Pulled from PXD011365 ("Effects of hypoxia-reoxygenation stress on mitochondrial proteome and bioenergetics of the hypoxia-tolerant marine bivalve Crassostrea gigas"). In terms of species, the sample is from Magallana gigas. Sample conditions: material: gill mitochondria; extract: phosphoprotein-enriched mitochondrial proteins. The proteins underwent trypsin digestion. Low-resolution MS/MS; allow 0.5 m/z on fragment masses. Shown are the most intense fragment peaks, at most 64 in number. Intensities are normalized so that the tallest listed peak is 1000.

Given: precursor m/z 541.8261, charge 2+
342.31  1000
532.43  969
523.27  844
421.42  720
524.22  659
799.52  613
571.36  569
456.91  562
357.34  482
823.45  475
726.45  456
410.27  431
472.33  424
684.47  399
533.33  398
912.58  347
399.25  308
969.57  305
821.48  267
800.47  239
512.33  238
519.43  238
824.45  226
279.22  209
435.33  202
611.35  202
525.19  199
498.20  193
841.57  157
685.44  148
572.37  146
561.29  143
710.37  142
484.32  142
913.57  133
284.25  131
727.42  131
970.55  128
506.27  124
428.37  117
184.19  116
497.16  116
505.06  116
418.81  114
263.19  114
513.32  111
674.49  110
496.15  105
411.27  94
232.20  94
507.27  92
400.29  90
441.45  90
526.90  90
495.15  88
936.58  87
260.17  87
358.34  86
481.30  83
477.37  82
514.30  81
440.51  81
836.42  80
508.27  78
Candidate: IGLDLVDPLK [secure, 99%]
Precursor mass error: -0.6 ppm
Bond coverage: 9 of 9
What each peak is:
342.31  1000 [unknown]
532.43  969 [unknown]
523.27  844 [unknown]
421.42  720 [unknown]
524.22  659 [unknown]
799.52  613 [y(7)]
571.36  569 [y(5)]
456.91  562 [y(8)²⁺]
357.34  482 [y(3)]
823.45  475 [b(8)]
726.45  456 [b(7)]
410.27  431 [unknown]
472.33  424 [y(4)]
684.47  399 [y(6)]
533.33  398 [unknown]
912.58  347 [y(8)]
399.25  308 [b(4)]
969.57  305 [y(9)]
821.48  267 [unknown]
800.47  239 [y(7)+i]
512.33  238 [b(5)]
519.43  238 [unknown]
824.45  226 [b(8)+i]
279.22  209 [unknown]
435.33  202 [unknown]
611.35  202 [b(6)]
525.19  199 [unknown]
498.20  193 [unknown]
841.57  157 [unknown]
685.44  148 [y(6)+i]
572.37  146 [y(5)+i]
561.29  143 [unknown]
710.37  142 [unknown]
484.32  142 [a(5)]
913.57  133 [y(8)+i]
284.25  131 [b(3)]
727.42  131 [b(7)+i]
970.55  128 [y(9)+i]
506.27  124 [unknown]
428.37  117 [unknown]
184.19  116 [unknown]
497.16  116 [unknown]
505.06  116 [unknown]
418.81  114 [unknown]
263.19  114 [unknown]
513.32  111 [b(5)+i]
674.49  110 [unknown]
496.15  105 [unknown]
411.27  94 [unknown]
232.20  94 [unknown]
507.27  92 [unknown]
400.29  90 [unknown]
441.45  90 [unknown]
526.90  90 [unknown]
495.15  88 [unknown]
936.58  87 [b(9)]
260.17  87 [y(2)]
358.34  86 [y(3)+i]
481.30  83 [unknown]
477.37  82 [unknown]
514.30  81 [unknown]
440.51  81 [unknown]
836.42  80 [unknown]
508.27  78 [unknown]